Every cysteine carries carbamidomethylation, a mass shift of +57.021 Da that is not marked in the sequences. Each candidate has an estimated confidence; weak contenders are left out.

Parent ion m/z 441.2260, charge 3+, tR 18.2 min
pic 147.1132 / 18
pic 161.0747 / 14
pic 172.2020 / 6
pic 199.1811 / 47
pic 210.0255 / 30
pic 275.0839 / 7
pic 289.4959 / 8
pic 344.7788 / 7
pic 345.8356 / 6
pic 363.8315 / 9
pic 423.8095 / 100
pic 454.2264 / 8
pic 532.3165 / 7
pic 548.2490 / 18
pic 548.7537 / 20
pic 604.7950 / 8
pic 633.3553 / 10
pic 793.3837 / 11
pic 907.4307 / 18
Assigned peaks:
147.11	y1
199.18	a2
275.08	internal NC
454.23	y7++
532.32	y4
548.25	y9++
548.75	y9++ isotope
604.80	y10++
633.36	y5
793.38	y6
907.43	y7
Interpretation: LIGMNCTEQKK
Confidence in the match: 0.99
Molecular formula: C54H96N16O18S2
Calculated monoisotopic mass: 1320.6530 Da
Error: +2.4 ppm
Share of listed intensity explained: 49%
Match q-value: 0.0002
Precursor neutral mass: 1320.656 Da

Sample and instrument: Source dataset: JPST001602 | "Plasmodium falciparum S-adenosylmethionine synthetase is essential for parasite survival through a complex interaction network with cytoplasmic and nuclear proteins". Conditions of this sample: organism: Plasmodium falciparum; strain: NF54; extract: streptavidin pull-down of biotinylated proteins; method: nanoLC-MS/MS Orbitrap Exploris 480 DDA positive mode. Digestion of the proteins employed trypsin. Fragmentation by HCD.